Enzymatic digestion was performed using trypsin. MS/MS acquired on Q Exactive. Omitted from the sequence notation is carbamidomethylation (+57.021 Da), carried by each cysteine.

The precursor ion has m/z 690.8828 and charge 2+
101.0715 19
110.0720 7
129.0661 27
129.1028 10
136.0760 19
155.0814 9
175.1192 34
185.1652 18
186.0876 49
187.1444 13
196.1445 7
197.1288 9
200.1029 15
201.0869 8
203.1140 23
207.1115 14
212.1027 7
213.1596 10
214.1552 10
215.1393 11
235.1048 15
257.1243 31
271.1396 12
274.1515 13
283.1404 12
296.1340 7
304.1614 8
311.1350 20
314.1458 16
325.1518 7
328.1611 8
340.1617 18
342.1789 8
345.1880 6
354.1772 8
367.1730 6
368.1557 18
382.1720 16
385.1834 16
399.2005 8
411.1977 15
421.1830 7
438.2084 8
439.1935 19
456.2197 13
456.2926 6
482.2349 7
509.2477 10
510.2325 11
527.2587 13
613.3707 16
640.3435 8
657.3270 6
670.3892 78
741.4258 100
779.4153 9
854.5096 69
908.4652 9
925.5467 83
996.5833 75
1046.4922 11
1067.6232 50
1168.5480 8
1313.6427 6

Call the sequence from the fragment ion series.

The precursor is at m/z 690.8828, its charge is 2+, and its neutral mass is 1379.751 Da.

y ions, from the C-terminus, starting at water plus a proton (19.018):
y1 175.1192: +156.1014 = R
y2 304.1614: +129.0422 = E
y ion 613.3707: +309.2093 = a stretch of undetermined residues
y ion 670.3892: +57.0185 = G
y ion 741.4258: +71.0366 = A
y ion 854.5096: +113.0838 = L/I
y ion 925.5467: +71.0371 = A
y ion 996.5833: +71.0366 = A
y ion 1067.6232: +71.0399 = A
The whole peptide (MH+) lies 313.14 above the last y ion, matching a stretch of undetermined residues

b series (read from the N-terminus; start 1.007, a proton):
b ion 129.0661: +128.0588 = a gap that could be Q, or A + G
b ion 186.0876: +57.0215 = G
b ion 314.1458: +128.0582 = Q
b ion 385.1834: +71.0376 = A
b ion 456.2197: +71.0363 = A
b ion 527.2587: +71.0390 = A
b ion 640.3435: +113.0848 = L/I

From these steps alone: (128.0588 Da)GQAAALAG(309.2093 Da)ER. L = Leu or Ile.

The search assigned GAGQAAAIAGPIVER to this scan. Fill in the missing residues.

The gap of 128.0588 is GA, calculated 128.059.
The gap of 309.2093 is PIV, calculated 309.205.
Calculated mass 1379.752 Da; observed 1379.751 Da.

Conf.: 99%
Explained peaks: 101.0715 (a(2)), 129.0661 (b(2)), 155.0814 (internal-GP), 175.1192 (y(1)), 185.1652 (internal-IV-CO), 186.0876 (b(3)), 200.1029 (internal-QA), 213.1596 (internal-IV), 257.1243 (internal-AGQ), 271.1396 (internal-QAA), 296.1340 (b(4)-H2O), 304.1614 (y(2)), 314.1458 (b(4)), 328.1611 (internal-AGQA), 342.1789 (internal-QAAA), 367.1730 (b(5)-H2O), 368.1557 (b(5)-NH3), 385.1834 (b(5)), 438.2084 (b(6)-H2O), 439.1935 (b(6)-NH3), 456.2197 (b(6)), 509.2477 (b(7)-H2O), 510.2325 (b(7)-NH3), 527.2587 (b(7)), 613.3707 (y(5)), 640.3435 (b(8)), 670.3892 (y(6)), 741.4258 (y(7)), 854.5096 (y(8)), 925.5467 (y(9)), 996.5833 (y(10)), 1067.6232 (y(11))